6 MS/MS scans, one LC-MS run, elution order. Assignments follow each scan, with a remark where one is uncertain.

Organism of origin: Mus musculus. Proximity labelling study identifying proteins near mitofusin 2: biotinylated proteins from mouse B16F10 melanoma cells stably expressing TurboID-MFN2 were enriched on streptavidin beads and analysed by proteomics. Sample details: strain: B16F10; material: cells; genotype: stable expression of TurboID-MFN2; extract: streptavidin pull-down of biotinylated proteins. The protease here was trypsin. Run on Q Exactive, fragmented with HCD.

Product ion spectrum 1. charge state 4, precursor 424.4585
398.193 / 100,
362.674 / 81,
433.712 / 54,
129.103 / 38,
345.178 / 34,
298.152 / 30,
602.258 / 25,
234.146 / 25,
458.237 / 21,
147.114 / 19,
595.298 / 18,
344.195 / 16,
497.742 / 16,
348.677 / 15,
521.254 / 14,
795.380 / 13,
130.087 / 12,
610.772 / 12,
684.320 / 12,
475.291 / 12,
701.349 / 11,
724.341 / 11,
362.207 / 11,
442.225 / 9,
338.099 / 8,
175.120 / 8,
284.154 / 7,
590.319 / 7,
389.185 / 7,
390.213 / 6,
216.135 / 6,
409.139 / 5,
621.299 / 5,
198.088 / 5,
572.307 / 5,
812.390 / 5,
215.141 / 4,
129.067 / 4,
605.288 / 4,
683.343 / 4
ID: RTAEHEAAQQ[-17.0265]DLQSK
Confidence: 75%
Runners-up: none in contention
Labelled peaks:
398.193 / 100 b7^2,
362.674 / 81 b6^2,
433.712 / 54 b8^2,
129.103 / 38 y1-H2O,
345.178 / 34 y3-NH3,
298.152 / 30 b5^2,
602.258 / 25 b11-NH3^2,
234.146 / 25 y2,
458.237 / 21 b4,
147.114 / 19 y1,
595.298 / 18 b5,
344.195 / 16 y3-H2O,
497.742 / 16 b9^2,
348.677 / 15 ?,
521.254 / 14 ?,
795.380 / 13 b7,
130.087 / 12 y1-NH3,
610.772 / 12 b11^2,
684.320 / 12 y6-NH3,
475.291 / 12 y4,
701.349 / 11 y6,
724.341 / 11 b6,
362.207 / 11 y3,
442.225 / 9 ?,
338.099 / 8 ?,
175.120 / 8 ?,
284.154 / 7 ?,
590.319 / 7 y5,
389.185 / 7 b7-H2O^2,
390.213 / 6 ?,
216.135 / 6 y2-H2O,
409.139 / 5 ?,
621.299 / 5 ?,
198.088 / 5 ?,
572.307 / 5 y5-H2O,
812.390 / 5 y7-NH3,
215.141 / 4 ?,
129.067 / 4 ?,
605.288 / 4 ?,
683.343 / 4 y6-H2O

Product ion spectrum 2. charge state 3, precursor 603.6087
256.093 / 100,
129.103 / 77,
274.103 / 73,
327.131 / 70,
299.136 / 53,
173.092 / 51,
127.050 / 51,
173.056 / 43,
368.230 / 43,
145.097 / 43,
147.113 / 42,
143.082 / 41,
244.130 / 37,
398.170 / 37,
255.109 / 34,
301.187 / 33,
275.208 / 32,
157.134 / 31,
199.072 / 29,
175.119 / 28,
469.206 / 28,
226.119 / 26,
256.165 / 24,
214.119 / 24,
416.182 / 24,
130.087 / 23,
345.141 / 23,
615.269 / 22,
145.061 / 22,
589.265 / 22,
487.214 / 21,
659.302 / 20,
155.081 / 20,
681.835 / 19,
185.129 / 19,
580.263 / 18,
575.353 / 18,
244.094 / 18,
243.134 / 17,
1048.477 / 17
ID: TIADSEEEDSPLSDTAK with an M+1 precursor
Confidence: 55%
Runners-up: ESESEDSSDDEPLIKK with an M+1 precursor (10%)
Labelled peaks for the first candidate:
256.093 / 100 ?,
129.103 / 77 y1-H2O,
274.103 / 73 ?,
327.131 / 70 ?,
299.136 / 53 ?,
173.092 / 51 ?,
127.050 / 51 ?,
173.056 / 43 ?,
368.230 / 43 ?,
145.097 / 43 ?,
147.113 / 42 y1,
143.082 / 41 ?,
244.130 / 37 ?,
398.170 / 37 ?,
255.109 / 34 ?,
301.187 / 33 y3-H2O,
275.208 / 32 ?,
157.134 / 31 ?,
199.072 / 29 ?,
175.119 / 28 ?,
469.206 / 28 ?,
226.119 / 26 ?,
256.165 / 24 ?,
214.119 / 24 ?,
416.182 / 24 ?,
130.087 / 23 y1-NH3,
345.141 / 23 ?,
615.269 / 22 ?,
145.061 / 22 ?,
589.265 / 22 ?,
487.214 / 21 ?,
659.302 / 20 ?,
155.081 / 20 ?,
681.835 / 19 ?,
185.129 / 19 ?,
580.263 / 18 ?,
575.353 / 18 ?,
244.094 / 18 ?,
243.134 / 17 ?,
1048.477 / 17 ?

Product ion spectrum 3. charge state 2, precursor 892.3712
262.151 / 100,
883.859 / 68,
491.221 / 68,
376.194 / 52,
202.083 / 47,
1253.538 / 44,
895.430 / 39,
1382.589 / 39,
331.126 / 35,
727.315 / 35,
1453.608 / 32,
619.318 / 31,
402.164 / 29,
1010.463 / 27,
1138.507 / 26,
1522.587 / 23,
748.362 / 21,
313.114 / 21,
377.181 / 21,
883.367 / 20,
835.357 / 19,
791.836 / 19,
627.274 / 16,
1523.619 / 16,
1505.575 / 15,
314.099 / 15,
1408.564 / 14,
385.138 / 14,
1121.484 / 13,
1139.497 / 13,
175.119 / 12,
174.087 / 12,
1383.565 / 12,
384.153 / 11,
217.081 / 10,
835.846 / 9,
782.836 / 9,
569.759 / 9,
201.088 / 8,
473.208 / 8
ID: NSEAEDQDFEKNN[+0.9840]SR
Confidence: 90%
Runners-up: NSEAEDQDFEKN[+0.9840]NSR (10%)
Modifications: deamidation on N13
Species: Mus musculus
Labelled peaks for the first candidate:
262.151 / 100 y2,
883.859 / 68 precursor-NH3^2,
491.221 / 68 y4,
376.194 / 52 ?,
202.083 / 47 b2,
1253.538 / 44 y10,
895.430 / 39 y7,
1382.589 / 39 y11,
331.126 / 35 b3,
727.315 / 35 y12^2,
1453.608 / 32 y12,
619.318 / 31 y5,
402.164 / 29 b4,
1010.463 / 27 y8,
1138.507 / 26 y9,
1522.587 / 23 b13,
748.362 / 21 y6,
313.114 / 21 b3-H2O,
377.181 / 21 y3,
883.367 / 20 precursor-H2O^2,
835.357 / 19 y14^2,
791.836 / 19 y13^2,
627.274 / 16 y10^2,
1523.619 / 16 ?,
1505.575 / 15 b13-NH3,
314.099 / 15 b3-NH3,
1408.564 / 14 ?,
385.138 / 14 b4-NH3,
1121.484 / 13 y9-NH3,
1139.497 / 13 ?,
175.119 / 12 y1,
174.087 / 12 a2,
1383.565 / 12 ?,
384.153 / 11 b4-H2O,
217.081 / 10 int. SE,
835.846 / 9 ?,
782.836 / 9 y13-H2O^2,
569.759 / 9 y9^2,
201.088 / 8 int. EA,
473.208 / 8 y4-H2O

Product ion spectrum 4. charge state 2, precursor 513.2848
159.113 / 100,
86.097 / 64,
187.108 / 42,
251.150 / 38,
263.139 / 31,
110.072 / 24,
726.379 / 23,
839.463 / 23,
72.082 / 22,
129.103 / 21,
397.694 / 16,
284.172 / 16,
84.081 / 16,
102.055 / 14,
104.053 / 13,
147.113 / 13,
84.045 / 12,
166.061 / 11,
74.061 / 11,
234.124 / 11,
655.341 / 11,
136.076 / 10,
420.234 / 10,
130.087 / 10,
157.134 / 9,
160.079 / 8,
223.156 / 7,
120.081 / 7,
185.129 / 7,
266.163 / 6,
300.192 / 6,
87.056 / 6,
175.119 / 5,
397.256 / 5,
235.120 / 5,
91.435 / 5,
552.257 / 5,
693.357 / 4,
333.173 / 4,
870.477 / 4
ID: SVLAEELHK
Confidence: 99%
Runners-up: none in contention
Modifications: none
Species: Mus musculus
Labelled peaks:
159.113 / 100 a2,
86.097 / 64 imm L/I,
187.108 / 42 b2,
251.150 / 38 int. LH,
263.139 / 31 ?,
110.072 / 24 imm H,
726.379 / 23 y6,
839.463 / 23 y7,
72.082 / 22 imm V,
129.103 / 21 y1-H2O,
397.694 / 16 ?,
284.172 / 16 y2,
84.081 / 16 imm K-NH3,
102.055 / 14 imm E,
104.053 / 13 ?,
147.113 / 13 y1,
84.045 / 12 imm E-H2O,
166.061 / 11 ?,
74.061 / 11 ?,
234.124 / 11 ?,
655.341 / 11 y5,
136.076 / 10 ?,
420.234 / 10 y7^2,
130.087 / 10 y1-NH3,
157.134 / 9 int. LA-CO,
160.079 / 8 ?,
223.156 / 7 int. LH-CO,
120.081 / 7 ?,
185.129 / 7 int. LA,
266.163 / 6 y2-H2O,
300.192 / 6 b3,
87.056 / 6 ?,
175.119 / 5 ?,
397.256 / 5 y3,
235.120 / 5 ?,
91.435 / 5 ?,
552.257 / 5 ?,
693.357 / 4 ?,
333.173 / 4 ?,
870.477 / 4 ?

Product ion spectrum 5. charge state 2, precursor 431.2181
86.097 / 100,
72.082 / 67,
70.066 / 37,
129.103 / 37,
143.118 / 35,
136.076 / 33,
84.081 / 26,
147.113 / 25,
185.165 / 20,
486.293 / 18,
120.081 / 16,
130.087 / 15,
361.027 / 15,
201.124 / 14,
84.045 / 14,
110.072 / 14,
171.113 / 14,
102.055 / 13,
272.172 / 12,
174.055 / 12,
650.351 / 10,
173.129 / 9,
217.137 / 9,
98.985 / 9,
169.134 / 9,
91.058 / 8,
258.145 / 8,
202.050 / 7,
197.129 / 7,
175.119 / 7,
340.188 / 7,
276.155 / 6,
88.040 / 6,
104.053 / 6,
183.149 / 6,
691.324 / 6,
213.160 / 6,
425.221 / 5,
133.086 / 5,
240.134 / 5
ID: not identified

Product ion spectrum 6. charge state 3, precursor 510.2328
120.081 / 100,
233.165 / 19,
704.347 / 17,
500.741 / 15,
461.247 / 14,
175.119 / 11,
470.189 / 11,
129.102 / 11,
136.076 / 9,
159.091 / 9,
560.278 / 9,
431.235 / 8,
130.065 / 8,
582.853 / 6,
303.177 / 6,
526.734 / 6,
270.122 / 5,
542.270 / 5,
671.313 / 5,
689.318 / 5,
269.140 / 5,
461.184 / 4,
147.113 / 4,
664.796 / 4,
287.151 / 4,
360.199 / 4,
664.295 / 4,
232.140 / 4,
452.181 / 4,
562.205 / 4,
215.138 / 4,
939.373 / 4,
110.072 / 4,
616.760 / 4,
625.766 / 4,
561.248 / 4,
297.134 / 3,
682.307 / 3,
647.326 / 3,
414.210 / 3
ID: FLESLPEEEQQR with an aluminium ion in place of three protons (+23.958 Da); the site is not settled
Confidence: 90%
Runners-up: none in contention
Species: Mus musculus
Labelled peaks:
120.081 / 100 imm F,
233.165 / 19 a2,
704.347 / 17 ?,
500.741 / 15 ?,
461.247 / 14 ?,
175.119 / 11 y1,
470.189 / 11 y7^2,
129.102 / 11 ?,
136.076 / 9 ?,
159.091 / 9 ?,
560.278 / 9 y4,
431.235 / 8 y3,
130.065 / 8 ?,
582.853 / 6 ?,
303.177 / 6 y2,
526.734 / 6 y8^2,
270.122 / 5 ?,
542.270 / 5 y4-H2O,
671.313 / 5 y5-H2O,
689.318 / 5 y5,
269.140 / 5 ?,
461.184 / 4 y7-H2O^2,
147.113 / 4 ?,
664.796 / 4 ?,
287.151 / 4 ?,
360.199 / 4 ?,
664.295 / 4 ?,
232.140 / 4 ?,
452.181 / 4 ?,
562.205 / 4 ?,
215.138 / 4 ?,
939.373 / 4 y7,
110.072 / 4 ?,
616.760 / 4 ?,
625.766 / 4 y10-H2O^2,
561.248 / 4 y9-H2O^2,
297.134 / 3 ?,
682.307 / 3 y11-H2O^2,
647.326 / 3 ?,
414.210 / 3 y3-NH3